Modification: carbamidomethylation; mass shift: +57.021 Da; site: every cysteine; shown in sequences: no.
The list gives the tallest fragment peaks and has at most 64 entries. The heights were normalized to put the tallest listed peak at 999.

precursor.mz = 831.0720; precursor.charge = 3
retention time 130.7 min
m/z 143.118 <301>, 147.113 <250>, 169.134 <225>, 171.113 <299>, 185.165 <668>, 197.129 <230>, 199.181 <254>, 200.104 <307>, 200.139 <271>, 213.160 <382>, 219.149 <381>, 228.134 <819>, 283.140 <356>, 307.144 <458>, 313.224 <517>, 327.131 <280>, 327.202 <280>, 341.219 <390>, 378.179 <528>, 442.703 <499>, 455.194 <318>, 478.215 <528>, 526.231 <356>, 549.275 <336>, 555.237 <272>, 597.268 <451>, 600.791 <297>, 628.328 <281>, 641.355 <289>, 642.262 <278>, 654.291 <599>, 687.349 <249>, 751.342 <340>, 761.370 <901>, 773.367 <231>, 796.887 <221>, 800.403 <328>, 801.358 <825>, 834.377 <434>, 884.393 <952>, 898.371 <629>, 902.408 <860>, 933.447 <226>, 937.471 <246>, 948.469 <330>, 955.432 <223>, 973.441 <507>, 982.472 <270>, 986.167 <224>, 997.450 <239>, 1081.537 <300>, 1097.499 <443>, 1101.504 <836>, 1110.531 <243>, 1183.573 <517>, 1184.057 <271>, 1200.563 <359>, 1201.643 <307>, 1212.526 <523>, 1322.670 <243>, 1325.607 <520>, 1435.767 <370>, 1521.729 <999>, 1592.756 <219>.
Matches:
* LVEEGIVSPNDLDLVM(ox)SDGLGM(ox)R (highly likely)
Molecular formula: C104H175N27O39S2 | Calculated mass: 2490.1982 Da | Error: -1.6 ppm | Cleavages seen: 8 of 22 | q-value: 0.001 | Protein match: Lambda-crystallin homolog (Cryl1, Q811X6) | Protein positions: 209-231 | Taxon: Rattus norvegicus | Measured neutral mass: 2490.194 Da
Peaks accounted for: 185.165 a2; 213.160 b2; 549.275 y5; 641.355 b6; 751.342 y7; 834.377 y8-CH4SO; 898.371 y8; 933.447 y9-CH4SO; 982.472 y18(2+); 997.450 y9; 1110.531 y10

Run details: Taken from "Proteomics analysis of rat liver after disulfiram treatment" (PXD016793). Source organism: Rattus norvegicus. The sample: strain: Sprague-Dawley; material: liver; treatment: disulfiram; dose: 100 mg/kg body weight; medium: standard diet; time: 12 weeks. Proteolytic enzyme: trypsin. These are HCD spectra acquired on Q Exactive.